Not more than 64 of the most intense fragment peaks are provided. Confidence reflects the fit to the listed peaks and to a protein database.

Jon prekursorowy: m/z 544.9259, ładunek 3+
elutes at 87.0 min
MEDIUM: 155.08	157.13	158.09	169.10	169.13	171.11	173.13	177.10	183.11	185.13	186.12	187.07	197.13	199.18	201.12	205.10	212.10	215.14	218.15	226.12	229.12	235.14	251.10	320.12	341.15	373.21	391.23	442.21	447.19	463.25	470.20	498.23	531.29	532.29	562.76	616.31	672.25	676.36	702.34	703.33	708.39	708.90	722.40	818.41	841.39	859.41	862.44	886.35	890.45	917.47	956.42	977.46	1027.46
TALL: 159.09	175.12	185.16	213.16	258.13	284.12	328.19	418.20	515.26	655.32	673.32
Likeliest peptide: LVDYPADWGTPGADR
ID confidence: 0.99
PTMs: none; Calculated monoisotopic mass: 1631.7580 Da; Mass error: -1.3 ppm; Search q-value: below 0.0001; Stretches of unproven order: L1-V2, Y4-D7, G12-D14
Fragment assignments:
| m/z | ion |
|---|---|
| 155.08 | int(PG) |
| 158.09 | y1-NH3 |
| 159.09 | imm(W) |
| 169.10 | int(PA) |
| 175.12 | y1 |
| 185.16 | a2 |
| 187.07 | int(AD) |
| 213.16 | b2 |
| 226.12 | int(PGA) |
| 258.13 | y5²⁺ |
| 284.12 | int(PAD) |
| 328.19 | b3 |
| 341.15 | int(PGAD) |
| 418.20 | y4 |
| 442.21 | int(WGTP) |
| 447.19 | int(DYPA) |
| 470.20 | int(PADW) |
| 498.23 | y5-NH3 |
| 515.26 | y5 |
| 562.76 | y11-H2O²⁺ |
| 616.31 | y6 |
| 655.32 | y7-H2O |
| 673.32 | y7 |
| 841.39 | y8-H2O |
| 859.41 | y8 |
| 956.42 | y9-H2O |
| 1027.46 | y10-H2O |

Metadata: Species listed for the study: Alteromonas macleodii and Ruegeria pomeroyi DSS-3. Sample conditions: strain: DSS-3; material: cells; medium: acetate. The digest was prepared with trypsin. Instrument used: Orbitrap Fusion.